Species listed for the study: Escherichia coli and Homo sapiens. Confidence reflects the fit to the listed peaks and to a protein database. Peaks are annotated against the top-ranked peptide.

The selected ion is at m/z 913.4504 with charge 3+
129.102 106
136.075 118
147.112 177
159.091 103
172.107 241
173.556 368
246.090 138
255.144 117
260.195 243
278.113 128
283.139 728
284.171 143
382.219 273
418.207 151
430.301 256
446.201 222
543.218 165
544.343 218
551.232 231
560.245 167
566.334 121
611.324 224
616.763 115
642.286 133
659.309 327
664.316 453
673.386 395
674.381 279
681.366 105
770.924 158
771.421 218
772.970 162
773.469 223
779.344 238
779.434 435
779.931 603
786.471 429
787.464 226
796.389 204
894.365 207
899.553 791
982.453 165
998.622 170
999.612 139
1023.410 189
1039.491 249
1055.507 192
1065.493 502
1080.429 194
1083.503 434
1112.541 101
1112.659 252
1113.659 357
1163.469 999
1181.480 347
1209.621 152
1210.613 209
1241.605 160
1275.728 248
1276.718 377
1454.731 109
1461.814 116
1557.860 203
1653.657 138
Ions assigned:
mz,ion
147.112,y1 +K
260.195,y2 +L
430.301,y4 +GI
544.343,y5 +N
673.386,y6 +E
786.471,y7 +I
899.553,y8 +L
998.622,y9 +V
1112.659,y10 +N
1275.728,y11 +Y
1557.860,y14 +PGQ
779.434,y14²⁺
551.232,b5
664.316,b6 +I
779.344,b7 +D
894.365,b8 +D
1023.410,b9 +E
1080.429,b10 +G
1181.480,b11 +T
129.102,y1-H2O
770.924,y14-NH3²⁺
382.219,b4-H3PO4
566.334,b6-H3PO4
681.366,b7-H3PO4
796.389,b8-H3PO4
982.453,b10-H3PO4
1083.503,b11-H3PO4
1163.469,b11-H2O
278.113,internal YN
283.139,internal PGQ
446.201,internal PGQY
560.245,internal PGQYN
659.309,internal PGQYNV
136.075,immonium Y
674.381,y6 13C
771.421,y14-NH3²⁺ 13C
779.931,y14²⁺ 13C
787.464,y7 13C
999.612,y9 13C
1276.718,y11 13C
Assignment: RGS(ph)VAIDDEGTPGQYNVLIENGILK
Conf.: 99%
Modified residues: phosphorylation on S3
Formula: C115H189N32O43P
Calculated mass: 2737.3324 Da
Explained intensity: 72%
Cleavages seen: 17 of 24